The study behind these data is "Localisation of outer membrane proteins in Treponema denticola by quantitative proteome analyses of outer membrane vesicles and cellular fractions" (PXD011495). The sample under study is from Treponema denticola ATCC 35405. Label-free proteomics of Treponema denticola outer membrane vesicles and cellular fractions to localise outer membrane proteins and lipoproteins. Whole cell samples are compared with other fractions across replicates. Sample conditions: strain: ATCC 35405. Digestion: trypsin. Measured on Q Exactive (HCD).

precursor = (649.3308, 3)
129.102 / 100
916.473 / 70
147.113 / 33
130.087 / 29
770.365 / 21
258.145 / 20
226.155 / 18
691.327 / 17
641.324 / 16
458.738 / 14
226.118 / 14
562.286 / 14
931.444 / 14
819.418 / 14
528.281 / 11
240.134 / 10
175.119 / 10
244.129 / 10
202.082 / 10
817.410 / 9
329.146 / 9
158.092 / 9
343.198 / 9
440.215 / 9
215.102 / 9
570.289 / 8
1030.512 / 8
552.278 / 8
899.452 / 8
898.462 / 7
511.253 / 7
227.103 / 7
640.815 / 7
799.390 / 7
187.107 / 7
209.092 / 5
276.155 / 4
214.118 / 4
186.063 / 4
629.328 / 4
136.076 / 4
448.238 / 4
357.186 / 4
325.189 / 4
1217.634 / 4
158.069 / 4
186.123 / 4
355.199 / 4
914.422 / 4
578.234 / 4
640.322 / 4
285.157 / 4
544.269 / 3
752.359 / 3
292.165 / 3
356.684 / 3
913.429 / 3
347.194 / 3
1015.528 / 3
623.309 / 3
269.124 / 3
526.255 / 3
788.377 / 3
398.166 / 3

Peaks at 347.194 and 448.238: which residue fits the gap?
Peak-to-peak difference 101.044; matches threonine (T), residue mass 101.048.

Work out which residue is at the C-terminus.
Lysine, symbol K.

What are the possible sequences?
KDVNATTSNVPKENTAEK, secure

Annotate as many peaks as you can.
y1-18 at 129.102, y8 at 916.473, y1 at 147.113, y1-17 at 130.087, y2-18 at 258.145, PK internal at 226.155, y6 at 691.327, PKENTA internal at 641.324, y8^2 at 458.738, b2-18 at 226.118, y5 at 562.286, b9 at 931.444, y7 at 819.418, b5 at 528.281, b2 at 244.129, SN internal at 202.082, b8 at 817.410, DVN internal at 329.146, b3 at 343.198, b4-17 at 440.215, DV internal at 215.102, PKENT internal at 570.289, b10 at 1030.512, y8-17 at 899.452, y8-18 at 898.462, b5-17 at 511.253, b2-17 at 227.103, b8-18 at 799.390, DV-28 internal at 187.107, y2 at 276.155, VN internal at 214.118, b6 at 629.328, y4 at 448.238, b3-18 at 325.189, VN-28 internal at 186.123, PKE internal at 355.199, b9-17 at 914.422, VNA internal at 285.157, y5-18 at 544.269, b7-18^2 at 356.684, b9-18 at 913.429, y3 at 347.194, y9 at 1015.528

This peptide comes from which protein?
LysM domain protein (TDE_2281, Q73KD7), residues 221 to 238.